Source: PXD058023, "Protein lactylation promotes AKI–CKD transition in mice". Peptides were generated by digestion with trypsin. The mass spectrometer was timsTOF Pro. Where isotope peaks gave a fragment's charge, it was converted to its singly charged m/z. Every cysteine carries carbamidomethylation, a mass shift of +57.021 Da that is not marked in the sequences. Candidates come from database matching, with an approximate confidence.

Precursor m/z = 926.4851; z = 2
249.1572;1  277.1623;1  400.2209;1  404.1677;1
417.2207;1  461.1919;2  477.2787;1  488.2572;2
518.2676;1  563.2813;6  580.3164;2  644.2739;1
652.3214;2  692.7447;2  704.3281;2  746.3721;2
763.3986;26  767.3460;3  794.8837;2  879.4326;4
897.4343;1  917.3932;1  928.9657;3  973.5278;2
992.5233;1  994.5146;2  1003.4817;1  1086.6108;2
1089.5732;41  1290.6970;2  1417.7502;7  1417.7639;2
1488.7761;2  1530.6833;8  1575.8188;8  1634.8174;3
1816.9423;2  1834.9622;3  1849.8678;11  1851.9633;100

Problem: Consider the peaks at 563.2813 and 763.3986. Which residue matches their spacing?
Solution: Here the gap is 200.1173, a match for lysine (K) with lactylation with its residue mass of 200.1161.

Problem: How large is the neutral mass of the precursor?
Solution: Neutral mass = 2 × (m/z − 1.00728) = 1850.956 Da.

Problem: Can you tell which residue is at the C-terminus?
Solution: Arginine, written R.

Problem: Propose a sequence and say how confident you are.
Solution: YLSAQK[Lactyl]PLLNDSQFR - 90%

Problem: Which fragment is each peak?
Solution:
| m/z | ion |
|---|---|
| 1851.9633 | prec |
| 1089.5732 | y(9) |
| 763.3986 | b(6) |
| 1575.8188 | y(13) |
| 1417.7502 | y(11) |
| 563.2813 | b(5) |
| 879.4326 | y(7) |
| 746.3721 | b(6)-NH3 |
| 1488.7761 | y(12) |
| 973.5278 | b(8) |
| 1086.6108 | b(9) |
| 488.2572 | y(8)-NH3^2 |
| 417.2207 | b(4)-H2O |
| 400.2209 | internal-AQK[Lactyl] |
| 992.5233 | y(8) |
| 249.1572 | a(2) |

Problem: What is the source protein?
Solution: Carnitine O-palmitoyltransferase 2, mitochondrial (Cpt2, P52825), residues 64 to 78.

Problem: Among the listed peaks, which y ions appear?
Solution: y7, y8, y9, y11, y12 and y13.